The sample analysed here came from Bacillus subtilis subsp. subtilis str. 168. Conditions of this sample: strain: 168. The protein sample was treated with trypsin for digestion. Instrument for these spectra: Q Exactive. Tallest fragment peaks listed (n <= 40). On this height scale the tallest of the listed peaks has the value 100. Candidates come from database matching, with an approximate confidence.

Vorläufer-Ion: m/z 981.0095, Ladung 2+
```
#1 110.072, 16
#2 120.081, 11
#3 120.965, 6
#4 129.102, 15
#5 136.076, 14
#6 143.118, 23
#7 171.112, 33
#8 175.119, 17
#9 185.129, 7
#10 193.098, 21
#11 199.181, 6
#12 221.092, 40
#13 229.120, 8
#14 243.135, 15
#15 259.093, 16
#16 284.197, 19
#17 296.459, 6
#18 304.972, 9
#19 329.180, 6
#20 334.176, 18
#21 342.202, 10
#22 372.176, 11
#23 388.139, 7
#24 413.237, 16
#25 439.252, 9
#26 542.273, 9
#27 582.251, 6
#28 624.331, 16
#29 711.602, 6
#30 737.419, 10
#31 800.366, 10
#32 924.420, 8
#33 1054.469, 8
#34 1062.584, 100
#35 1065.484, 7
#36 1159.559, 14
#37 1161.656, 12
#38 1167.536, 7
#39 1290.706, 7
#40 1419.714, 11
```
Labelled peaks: 624.33 y6, 737.42 y7 +L, 1062.58 y10 +PEV, 1161.66 y11 +V, 1290.71 y12 +Q(+0.98), 1419.71 y13 +E, 171.11 b2 +AV, 284.20 b3 +L, 413.24 b4 +E, 542.27 b5 +E, 800.37 b7 +EQ(+0.98), 129.10 y1-H2O, 143.12 a2, 229.12 internal-Q(+0.98)V, 243.14 internal-LE, 259.09 internal-EE, 342.20 internal-VLE, 372.18 internal-LEE, 439.25 internal-PEVL, 120.08 immonium F
Candidate: AVLEEEQ(+0.98)VPEVLSTFAAK, probability 0.99
Elemental formula: C88H141N19O31; Theoretical neutral mass: 1960.0041 Da; Error: +0.2 ppm; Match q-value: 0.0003; From protein: Glutamate--tRNA ligase (gltX, P22250); Location: 400-417; Observed mass: 1960.004 Da; Residues whose order the peaks leave open: A1-V2, P9-V11, S13-K18